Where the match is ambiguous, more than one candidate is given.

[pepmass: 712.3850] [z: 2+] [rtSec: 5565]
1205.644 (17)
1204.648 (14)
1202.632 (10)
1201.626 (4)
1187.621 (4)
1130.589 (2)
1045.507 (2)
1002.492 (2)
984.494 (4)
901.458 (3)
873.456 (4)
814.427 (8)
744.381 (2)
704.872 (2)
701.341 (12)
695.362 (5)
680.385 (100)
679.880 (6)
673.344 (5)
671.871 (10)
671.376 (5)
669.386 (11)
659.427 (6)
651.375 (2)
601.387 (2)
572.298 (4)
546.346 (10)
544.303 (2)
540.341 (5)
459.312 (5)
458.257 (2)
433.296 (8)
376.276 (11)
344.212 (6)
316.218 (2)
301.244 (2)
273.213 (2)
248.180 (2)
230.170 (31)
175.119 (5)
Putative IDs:
* (+229.16)-NNNELSM(+15.99)K(+229.16) 90%
PTMs: a TMT 6/10/11-plex tag on the N-terminus, oxidation on M7 and a TMT 6/10/11-plex tag on K8
Precursor error: +0.8 ppm
Cleavages seen: 7 of 7
Protein: Peroxidasin homolog (PXDN, Q92626)
Taxon: Homo sapiens
Observed mass: 1422.755 Da
Matched peaks: 376.276 -> y1, 344.212 -> b1, 458.257 -> b2, 572.298 -> b3, 701.341 -> b4, 814.427 -> b5, 901.458 -> b6, 459.312 -> y2-CH4SO, 546.346 -> y3-CH4SO, 659.427 -> y4-CH4SO, 984.494 -> b7-CH4SO, 316.218 -> a1, 544.303 -> a3, 673.344 -> a4, 680.385 -> precursor-CH4SO 2+, 230.170 -> tag ion

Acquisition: Origin (species): Homo sapiens. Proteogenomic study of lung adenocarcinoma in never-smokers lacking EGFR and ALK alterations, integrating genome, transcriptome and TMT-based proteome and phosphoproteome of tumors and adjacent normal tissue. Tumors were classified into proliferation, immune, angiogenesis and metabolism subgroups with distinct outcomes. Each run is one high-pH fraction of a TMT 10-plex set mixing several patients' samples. Experimental condition: material: lung tissue; clinical group: never-smoker lung adenocarcinoma without EGFR or ALK alteration; extract: tryptic peptides, high-pH reversed-phase fraction, global proteome; fraction: 8. Peptides were produced with trypsin as the protease. Setup: Q Exactive, HCD.